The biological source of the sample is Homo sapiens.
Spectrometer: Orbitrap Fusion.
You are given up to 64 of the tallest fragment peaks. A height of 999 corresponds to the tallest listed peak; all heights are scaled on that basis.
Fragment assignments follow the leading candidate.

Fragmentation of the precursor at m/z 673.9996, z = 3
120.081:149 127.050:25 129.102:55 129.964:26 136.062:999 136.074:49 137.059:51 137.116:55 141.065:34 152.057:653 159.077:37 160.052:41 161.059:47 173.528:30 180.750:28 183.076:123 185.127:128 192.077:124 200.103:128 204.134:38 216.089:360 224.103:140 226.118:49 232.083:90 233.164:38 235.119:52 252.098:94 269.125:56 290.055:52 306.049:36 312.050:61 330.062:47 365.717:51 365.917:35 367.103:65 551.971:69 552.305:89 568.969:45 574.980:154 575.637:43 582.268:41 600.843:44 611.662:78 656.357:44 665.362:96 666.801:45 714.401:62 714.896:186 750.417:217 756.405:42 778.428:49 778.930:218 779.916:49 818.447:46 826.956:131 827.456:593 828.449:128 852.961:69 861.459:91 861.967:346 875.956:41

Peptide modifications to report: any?
Yes, record phosphorylation on S3, a heavy SILAC label on R13, a heavy SILAC label on K16 and a heavy SILAC label on R17.

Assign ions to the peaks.
185.127: y1 +R(+10)
365.717: y5++
600.843: y9++
665.362: y10++ +E
714.896: y11++ +V
750.417: y12++ +A
778.930: y13++ +G
827.456: y14++ +P
551.971: y14+++
200.103: b2 +AQ
367.103: b3 +S(ph)
828.449: y6-NH3
656.357: y10-H2O++
818.447: y14-H2O++
861.967: y15-H3PO4++
183.076: b2-NH3
269.125: b3-H3PO4
226.118: int PGA
552.305: y14+++ isotope

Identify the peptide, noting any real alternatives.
{"AQS(ph)PGAVEEILDR(+10)ENK(+8)R(+10)": "very strong, 99%"}